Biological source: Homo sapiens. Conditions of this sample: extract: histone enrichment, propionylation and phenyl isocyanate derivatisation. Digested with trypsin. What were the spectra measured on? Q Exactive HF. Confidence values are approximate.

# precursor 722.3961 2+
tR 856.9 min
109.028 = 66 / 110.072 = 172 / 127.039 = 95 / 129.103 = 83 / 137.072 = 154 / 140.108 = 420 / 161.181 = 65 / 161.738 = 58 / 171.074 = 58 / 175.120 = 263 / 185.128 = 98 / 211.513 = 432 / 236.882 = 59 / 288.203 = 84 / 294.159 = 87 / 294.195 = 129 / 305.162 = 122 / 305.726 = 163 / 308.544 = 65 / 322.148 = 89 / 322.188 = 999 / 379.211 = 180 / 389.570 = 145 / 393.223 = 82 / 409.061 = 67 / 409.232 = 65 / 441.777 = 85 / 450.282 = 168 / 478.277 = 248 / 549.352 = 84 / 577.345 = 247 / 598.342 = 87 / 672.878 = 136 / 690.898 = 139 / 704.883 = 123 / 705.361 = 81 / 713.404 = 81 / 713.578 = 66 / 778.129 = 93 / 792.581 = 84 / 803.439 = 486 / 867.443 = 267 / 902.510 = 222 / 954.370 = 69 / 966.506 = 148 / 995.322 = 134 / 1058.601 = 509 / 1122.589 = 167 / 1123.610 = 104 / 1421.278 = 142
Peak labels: y1 +R at 175.12; y2 +M(ox) at 322.15; y7 at 867.44; y8 +V at 966.51; y10 +GV at 1122.59; b2 +K(prop)H at 322.19; b3 +G at 379.21; b4 +V at 478.28; b5 +V at 577.35; y7-CH4SO at 803.44; y8-CH4SO at 902.51; y10-CH4SO at 1058.60; b2-NH3 at 305.16; a2 at 294.20; a4 at 450.28; a5 at 549.35; internal HGVV at 393.22; H immonium at 110.07
ID: K(prop)HGVVPLATYM(ox)R - medium / K(prop)HGVVP(ox)LATYMR - very low
Protein match: Large ribosomal subunit protein eL21 (RPL21, P46778) | Taxon: Homo sapiens | Precursor neutral mass: 1442.778 Da